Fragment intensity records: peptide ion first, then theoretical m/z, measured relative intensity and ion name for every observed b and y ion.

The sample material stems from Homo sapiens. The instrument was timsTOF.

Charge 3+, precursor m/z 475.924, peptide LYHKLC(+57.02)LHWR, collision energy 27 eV
277.155	43	b2
328.200	37	b5++
414.214	31	b3
506.779	100	y7++
533.287	21	b8++
575.309	59	y8++
626.326	23	b9++
656.840	22	y9++
771.372	32	y5
1012.551	12	y7

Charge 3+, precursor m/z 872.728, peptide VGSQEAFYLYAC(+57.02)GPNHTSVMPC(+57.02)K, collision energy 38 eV
244.129	85	b3
404.196	38	y3
480.225	72	y8++
501.230	31	b5
572.267	59	b6
694.299	80	y12++
719.336	35	b7
729.818	88	y13++
811.350	98	y14++
867.892	65	y15++
882.399	45	b8
949.423	33	y16++
1022.958	39	y17++
1041.473	49	b19++
1058.476	100	y18++
1122.997	32	y19++
1158.547	56	b10
1187.027	38	y20++
1227.561	65	y11
1259.053	71	y22++
1458.629	32	y13
1621.692	45	y14

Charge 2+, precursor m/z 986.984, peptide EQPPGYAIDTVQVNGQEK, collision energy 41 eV
461.235	59	y4
575.278	21	y5
674.347	58	y6
743.336	100	b7
802.405	72	y7
971.447	53	b9
1002.521	48	y9
1117.548	45	y10
1301.670	21	y12
1512.733	20	b14

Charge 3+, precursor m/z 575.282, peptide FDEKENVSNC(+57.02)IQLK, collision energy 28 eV
388.210	88	y6++
388.255	51	y3
431.701	97	b7++
481.260	64	y8++
501.340	53	y4
520.240	33	b4
612.253	78	b10++
649.283	60	b5
661.370	84	y5
666.851	100	y11++
731.372	96	y12++
732.825	38	b12++
763.326	46	b6
775.413	53	y6
788.885	98	y13++
789.367	63	b13++
862.394	40	b7
862.445	87	y7
949.426	96	b8
961.514	40	y8
1063.469	41	b9
1075.556	56	y9
1336.584	37	b11

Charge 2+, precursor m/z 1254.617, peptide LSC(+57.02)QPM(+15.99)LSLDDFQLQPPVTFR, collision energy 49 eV
716.409	80	y6
733.301	100	b6
844.468	64	y7
846.385	44	b7
957.552	64	y8

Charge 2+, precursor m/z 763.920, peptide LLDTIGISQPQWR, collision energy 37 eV
227.175	17	b2
342.202	6	b3
361.198	14	y2
443.250	80	b4
489.257	11	y3
556.334	18	b5
586.310	100	y4
613.356	43	b6
714.368	17	y5
726.440	11	b7
801.400	50	y6
813.472	9	b8
914.484	11	y7
941.530	12	b9
971.506	45	y8
1038.583	9	b10
1084.590	11	y9
1166.642	8	b11
1185.637	5	y10
1300.664	6	y11

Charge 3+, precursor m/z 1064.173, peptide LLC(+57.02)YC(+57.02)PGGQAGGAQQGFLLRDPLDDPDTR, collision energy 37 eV
276.167	69	y2
488.246	65	y4
603.273	35	y5
710.300	65	b5
718.300	27	y6
879.444	65	y15++
928.437	57	y8
978.992	91	y17++
1071.532	47	y20++
1074.527	100	b20++
1241.109	25	y24++
1305.571	37	b13
1482.672	49	y27++
1508.700	31	b28++